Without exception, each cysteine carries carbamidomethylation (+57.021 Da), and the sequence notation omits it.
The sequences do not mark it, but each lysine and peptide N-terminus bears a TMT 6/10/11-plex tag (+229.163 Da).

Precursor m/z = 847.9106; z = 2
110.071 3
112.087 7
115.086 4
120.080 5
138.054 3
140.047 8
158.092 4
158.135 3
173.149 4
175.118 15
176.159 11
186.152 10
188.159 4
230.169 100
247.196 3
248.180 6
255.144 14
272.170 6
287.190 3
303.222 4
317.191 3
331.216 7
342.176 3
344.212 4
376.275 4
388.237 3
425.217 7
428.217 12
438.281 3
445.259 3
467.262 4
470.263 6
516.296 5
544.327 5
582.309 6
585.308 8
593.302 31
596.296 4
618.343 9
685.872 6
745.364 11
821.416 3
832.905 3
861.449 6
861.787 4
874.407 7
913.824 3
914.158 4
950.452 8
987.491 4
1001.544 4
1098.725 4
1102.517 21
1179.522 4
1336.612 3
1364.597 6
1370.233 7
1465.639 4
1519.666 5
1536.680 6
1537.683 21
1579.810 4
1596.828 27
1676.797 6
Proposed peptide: TGQGGDEIDFSSPR
Confidence: 99%
Competing matches: n/a
Modified residues: only the fixed ones
Molecular formula: C68[13C]4H112N19[15N]O27
Calculated monoisotopic mass: 1693.8110 Da
Precursor error: -2.6 ppm
Explained intensity: 51%
Cleavages seen: 10 of 13
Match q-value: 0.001
Source protein: EF-hand domain-containing protein (NEMVEDRAFT_v1g160849, A7RN85)
Location: 30-43
Species: Nematostella vectensis
Order not fixed by the main ion series: G4-D6, F10-S11
Fragment ions: 112.087 -> imm. R-NH3 | 120.080 -> imm. F | 158.092 -> y1-NH3+ | 175.118 -> y1+ | 230.169 -> tag ion | 255.144 -> y2-NH3+ | 272.170 -> y2+ | 303.222 -> a1+ | 331.216 -> b1+ | 342.176 -> y3-NH3+ | 388.237 -> b2+ | 516.296 -> b3+ | 593.302 -> y5+ | 745.364 -> b6+ | 821.416 -> y7+ | 874.407 -> b7+ | 950.452 -> y8+ | 987.491 -> b8+ | 1102.517 -> b9+ | 1179.522 -> y11+ | 1336.612 -> b11+ | 1364.597 -> y13+

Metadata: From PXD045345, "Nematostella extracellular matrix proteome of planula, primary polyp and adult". organism=Nematostella vectensis. Sample details: material: decellularized mesoglea (extracellular matrix). Enzyme used for proteolysis: trypsin. Instrument of acquisition: Q Exactive.